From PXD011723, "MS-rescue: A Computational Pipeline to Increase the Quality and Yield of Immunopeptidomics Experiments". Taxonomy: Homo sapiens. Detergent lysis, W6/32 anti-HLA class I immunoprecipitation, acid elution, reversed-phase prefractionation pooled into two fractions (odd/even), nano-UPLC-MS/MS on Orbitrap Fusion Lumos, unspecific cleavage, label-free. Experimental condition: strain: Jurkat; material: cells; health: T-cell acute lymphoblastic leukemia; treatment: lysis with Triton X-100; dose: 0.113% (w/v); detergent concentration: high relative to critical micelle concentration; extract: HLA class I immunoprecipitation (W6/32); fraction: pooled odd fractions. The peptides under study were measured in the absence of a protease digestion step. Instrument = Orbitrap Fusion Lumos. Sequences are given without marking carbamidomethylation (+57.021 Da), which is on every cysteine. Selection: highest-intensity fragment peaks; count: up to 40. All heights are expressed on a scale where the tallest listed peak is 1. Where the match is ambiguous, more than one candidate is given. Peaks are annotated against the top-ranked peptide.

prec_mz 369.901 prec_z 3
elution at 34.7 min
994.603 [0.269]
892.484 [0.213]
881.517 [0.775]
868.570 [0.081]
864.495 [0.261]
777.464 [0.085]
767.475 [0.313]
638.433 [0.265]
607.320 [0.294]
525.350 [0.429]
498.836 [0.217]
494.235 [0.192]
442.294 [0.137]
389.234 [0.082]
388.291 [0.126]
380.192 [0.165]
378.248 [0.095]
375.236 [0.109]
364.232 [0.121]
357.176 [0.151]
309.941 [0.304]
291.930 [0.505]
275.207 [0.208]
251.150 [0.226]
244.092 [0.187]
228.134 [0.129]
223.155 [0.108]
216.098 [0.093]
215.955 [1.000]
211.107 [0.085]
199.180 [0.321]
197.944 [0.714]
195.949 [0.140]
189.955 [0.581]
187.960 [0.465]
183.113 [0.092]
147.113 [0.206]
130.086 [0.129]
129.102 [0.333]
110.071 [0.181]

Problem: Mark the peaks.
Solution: 147.113 (y1 +K) | 275.207 (y2 +K) | 388.291 (y3 +I) | 525.350 (y4 +H) | 638.433 (y5 +I) | 767.475 (y6 +E) | 881.517 (y7 +N) | 994.603 (y8 +L) | 129.102 (y1-H2O) | 130.086 (y1-NH3) | 375.236 (y6-H2O++) | 864.495 (y7-NH3) | 199.180 (a2) | 357.176 (int(LNE)) | 364.232 (int(IHI)) | 380.192 (int(EIH)) | 494.235 (int(NEIH)) | 110.071 (imm(H))

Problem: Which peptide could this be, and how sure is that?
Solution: ILNEIHIKK
Assignment confidence: high

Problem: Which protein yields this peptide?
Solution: Alpha-1,3-mannosyl-glycoprotein 4-beta-N-acetylglucosaminyltransferase A (MGAT4A, Q9UM21), residues 524 to 532.

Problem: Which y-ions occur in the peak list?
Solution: y1, y2, y3, y4, y5, y6, y7 and y8.